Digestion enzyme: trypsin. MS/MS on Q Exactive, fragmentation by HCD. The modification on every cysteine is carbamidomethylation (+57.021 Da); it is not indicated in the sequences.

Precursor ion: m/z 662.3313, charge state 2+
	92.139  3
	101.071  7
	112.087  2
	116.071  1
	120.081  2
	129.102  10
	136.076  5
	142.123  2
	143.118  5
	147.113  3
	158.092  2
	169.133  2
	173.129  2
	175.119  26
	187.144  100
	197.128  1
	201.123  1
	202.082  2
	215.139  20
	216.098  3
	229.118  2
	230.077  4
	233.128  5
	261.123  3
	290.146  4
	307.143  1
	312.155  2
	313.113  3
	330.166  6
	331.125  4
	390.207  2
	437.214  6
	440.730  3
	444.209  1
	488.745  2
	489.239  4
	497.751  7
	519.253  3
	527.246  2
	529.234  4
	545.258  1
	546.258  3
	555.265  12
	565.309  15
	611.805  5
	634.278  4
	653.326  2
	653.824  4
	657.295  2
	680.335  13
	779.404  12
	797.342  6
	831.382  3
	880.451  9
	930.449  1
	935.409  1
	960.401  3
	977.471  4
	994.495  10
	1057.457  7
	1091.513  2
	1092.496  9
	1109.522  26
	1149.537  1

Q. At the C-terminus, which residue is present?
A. Arginine (R).

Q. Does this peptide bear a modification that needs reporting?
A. Negative.

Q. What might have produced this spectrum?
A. TLDNTVDKFDR
Confidence: 99%

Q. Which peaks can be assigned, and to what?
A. 112.087 = imm(R-NH3), 120.081 = imm(F), 158.092 = y1-NH3, 173.129 = int. TV-CO, 175.119 = y1, 187.144 = a2, 197.128 = b2-H2O, 201.123 = int. TV, 202.082 = int. DN-CO, 215.139 = b2, 216.098 = int. NT, 229.118 = int. LD, 230.077 = int. DN, 290.146 = y2, 312.155 = b3-H2O, 313.113 = int. DNT-H2O, 330.166 = b3, 331.125 = int. DNT, 390.207 = y6(2+), 437.214 = y3, 440.730 = y7(2+), 444.209 = b4, 488.745 = y8-H2O(2+), 489.239 = y8-NH3(2+), 497.751 = y8(2+), 527.246 = b5-H2O, 545.258 = b5, 546.258 = y9-H2O(2+), 555.265 = y9(2+), 565.309 = y4, 611.805 = y10(2+), 653.326 = p-H2O(2+), 653.824 = p-NH3(2+), 680.335 = y5, 779.404 = y6, 880.451 = y7, 977.471 = y8-NH3, 994.495 = y8, 1091.513 = y9-H2O, 1092.496 = y9-NH3, 1109.522 = y9, 1149.537 = b10
Another precursor seems to contribute: LKGSESNDVPYYDEASGR [z=3] - 519.253 = y5, 634.278 = y6, 797.342 = y7, 831.382 = b8, 930.449 = b9, 960.401 = y8, 1057.457 = y9